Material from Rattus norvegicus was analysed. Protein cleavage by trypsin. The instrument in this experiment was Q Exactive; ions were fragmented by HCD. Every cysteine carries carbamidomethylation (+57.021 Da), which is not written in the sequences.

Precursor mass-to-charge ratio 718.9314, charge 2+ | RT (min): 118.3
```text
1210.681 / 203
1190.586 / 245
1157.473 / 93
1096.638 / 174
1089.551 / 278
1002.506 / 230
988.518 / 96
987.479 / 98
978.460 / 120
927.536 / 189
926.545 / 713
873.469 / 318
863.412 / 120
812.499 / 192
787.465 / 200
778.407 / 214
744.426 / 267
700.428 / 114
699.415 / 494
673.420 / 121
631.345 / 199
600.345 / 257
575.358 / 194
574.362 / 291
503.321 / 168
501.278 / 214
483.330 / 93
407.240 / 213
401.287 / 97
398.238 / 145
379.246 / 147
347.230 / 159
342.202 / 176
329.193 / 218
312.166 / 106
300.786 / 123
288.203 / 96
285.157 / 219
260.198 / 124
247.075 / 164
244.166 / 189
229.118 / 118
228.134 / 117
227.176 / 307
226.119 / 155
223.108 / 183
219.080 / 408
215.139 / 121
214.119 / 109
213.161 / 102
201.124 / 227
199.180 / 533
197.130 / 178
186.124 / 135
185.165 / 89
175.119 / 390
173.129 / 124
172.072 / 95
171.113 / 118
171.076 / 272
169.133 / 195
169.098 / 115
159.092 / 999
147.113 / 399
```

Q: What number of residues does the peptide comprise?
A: Length: 14 residues.

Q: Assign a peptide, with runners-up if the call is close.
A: LLNGINIVVATPGR [99%]

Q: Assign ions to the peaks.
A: 926.55 y9; 199.18 a2; 699.42 y7; 175.12 y1; 227.18 b2; 600.35 y6; 285.16 int. LNG; 329.19 y3; 501.28 y5; 1210.68 y12; 812.50 y8; 1096.64 y11; 398.24 b4; 312.17 y3-NH3

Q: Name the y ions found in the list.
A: y1, y3, y5, y6, y7, y8, y9, y11 and y12.